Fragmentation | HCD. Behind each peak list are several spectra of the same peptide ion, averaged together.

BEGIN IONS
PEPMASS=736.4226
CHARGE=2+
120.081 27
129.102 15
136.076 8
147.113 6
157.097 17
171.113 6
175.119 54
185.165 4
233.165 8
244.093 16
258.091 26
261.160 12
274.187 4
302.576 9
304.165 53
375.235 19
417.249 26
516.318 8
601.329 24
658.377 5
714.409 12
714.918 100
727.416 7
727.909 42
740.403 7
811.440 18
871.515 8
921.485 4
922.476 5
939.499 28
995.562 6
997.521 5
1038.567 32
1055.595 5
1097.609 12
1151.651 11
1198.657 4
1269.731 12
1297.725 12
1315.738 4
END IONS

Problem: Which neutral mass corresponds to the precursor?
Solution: 1470.831 Da, calculated as (m/z − 1.00728) × 2.

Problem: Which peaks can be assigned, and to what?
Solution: y(1) = 175.119, b(2) = 304.165, p-NH3²⁺ = 727.909, y(9)-NH3 = 1038.567, y(8)-NH3 = 939.499, imm F = 120.081, b(3) = 417.249, y(5) = 601.329, y(3) = 375.235, y(7)-NH3 = 811.440, b(1) = 157.097, a(1) = 129.102, internal-FI = 261.160, b(9) = 1097.609, a(11) = 1269.731, b(11) = 1297.725, y(10)-NH3 = 1151.651, b(7) = 871.515, b(4) = 516.318, internal-FI-CO = 233.165, p-H2O²⁺ = 727.416, y(6)-NH3 = 740.403, y(11)²⁺ = 658.377, y(9) = 1055.595, y(2) = 274.187, b(10) = 1198.657, y(11) = 1315.738

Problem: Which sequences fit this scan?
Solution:
1) (carb)-LFIVQARPETVR [high, 99%]

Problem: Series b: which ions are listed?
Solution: b1, b2, b3, b4, b7, b9, b10 and b11.